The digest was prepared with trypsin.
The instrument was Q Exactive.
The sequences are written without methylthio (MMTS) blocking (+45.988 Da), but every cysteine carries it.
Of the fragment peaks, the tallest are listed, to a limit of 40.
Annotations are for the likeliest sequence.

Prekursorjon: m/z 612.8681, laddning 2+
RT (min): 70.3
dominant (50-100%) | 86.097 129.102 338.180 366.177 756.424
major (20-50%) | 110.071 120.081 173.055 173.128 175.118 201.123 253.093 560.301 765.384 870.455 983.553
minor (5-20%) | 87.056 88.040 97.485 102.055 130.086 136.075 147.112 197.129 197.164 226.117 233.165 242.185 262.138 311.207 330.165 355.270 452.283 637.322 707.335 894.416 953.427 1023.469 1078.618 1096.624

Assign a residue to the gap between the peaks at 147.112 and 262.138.
For a gap of 115.026, the match is aspartate (D), with residue mass 115.027.

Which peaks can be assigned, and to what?
y1+ +K at 147.112; y2+ +D at 262.138; y5+ +GLQ at 560.301; y7+ +PV at 756.424; y8+ +N at 870.455; y9+ +L at 983.553; y10+ +L at 1096.624; b2+ +KL at 242.185; b3+ +L at 355.270; b10+ at 1078.618; y1-H2O+ at 129.102; y1-NH3+ at 130.086; b4-NH3+ at 452.283; immonium L/I at 86.097; immonium N at 87.056; immonium D at 88.040

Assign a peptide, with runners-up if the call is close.
KLLNPVGLQDK
Confidence: almost certain, 99%